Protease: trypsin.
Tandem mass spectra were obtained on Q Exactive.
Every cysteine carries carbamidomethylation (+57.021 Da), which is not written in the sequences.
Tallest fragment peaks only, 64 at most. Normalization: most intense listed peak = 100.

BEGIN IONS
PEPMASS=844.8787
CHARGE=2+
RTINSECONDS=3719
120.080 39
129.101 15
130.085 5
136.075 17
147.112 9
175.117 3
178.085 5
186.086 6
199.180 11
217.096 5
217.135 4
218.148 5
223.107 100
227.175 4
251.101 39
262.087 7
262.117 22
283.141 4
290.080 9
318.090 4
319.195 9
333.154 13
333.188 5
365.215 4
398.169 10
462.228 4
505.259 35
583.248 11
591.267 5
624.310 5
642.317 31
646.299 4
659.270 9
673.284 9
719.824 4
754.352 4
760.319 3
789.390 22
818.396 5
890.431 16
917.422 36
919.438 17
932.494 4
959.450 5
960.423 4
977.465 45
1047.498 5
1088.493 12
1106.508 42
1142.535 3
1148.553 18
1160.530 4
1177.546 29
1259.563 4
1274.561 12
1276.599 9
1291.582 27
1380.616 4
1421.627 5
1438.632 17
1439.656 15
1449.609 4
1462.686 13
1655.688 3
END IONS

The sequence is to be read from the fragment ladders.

Precursor m/z 844.8787 at 2+ works out to 1687.743 Da neutral mass.

y series from the C-terminal end, starting value H2O + H+ (19.018):
y1 147.112: +128.094 = K
y2 218.148: +71.036 = A
y3 319.195: +101.047 = T
y? 505.259: +186.064 = a gap that may be W, or A + D, or E + G (this step gives no order)
y? 642.317: +137.058 = H
y? 789.390: +147.073 = F
y? 890.431: +101.041 = T
y? 977.465: +87.034 = S
y? 1106.508: +129.043 = E
y? 1177.546: +71.038 = A
y? 1291.582: +114.036 = N
Interval from the last y ion to the full peptide (MH+): 397.17 = unidentified residues

b series read N-terminus first; origin at a proton (1.007):
b2 251.101: +250.094 = a gap that may be S + Y (this step gives no order)
b3 398.169: +147.068 = F
b5 583.248: +185.079 = a gap that may be A + N, or G + Q (this step gives no order)

Putting the steps together: <250.094>FNAESTFH<186.064>TAK. This is not a full sequence.

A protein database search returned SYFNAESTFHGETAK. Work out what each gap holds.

250.094 = SY (calculated 250.095)
186.064 = GE (calculated 186.064)
Its calculated mass is 1687.748 Da, and the precursor gives 1687.743.

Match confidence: firm
Matched peaks: {"immonium F": 120.080, "y1-H2O": 129.101, "y1-NH3": 130.085, "immonium Y": 136.075, "y1": 147.112, "int NA": 186.086, "y2": 218.148, "a2": 223.107, "b2": 251.101, "int FN": 262.117, "y3": 319.195, "int FNA": 333.154, "b3": 398.169, "y5": 505.259, "b5": 583.248, "y6-H2O": 624.310, "y6": 642.317, "y12²⁺": 646.299, "y13²⁺": 719.824, "y7": 789.390, "y8": 890.431, "y9-H2O": 959.450, "y9": 977.465, "y10-H2O": 1088.493, "y10": 1106.508, "y11": 1177.546, "y12-NH3": 1274.561, "y12": 1291.582, "y13-NH3": 1421.627}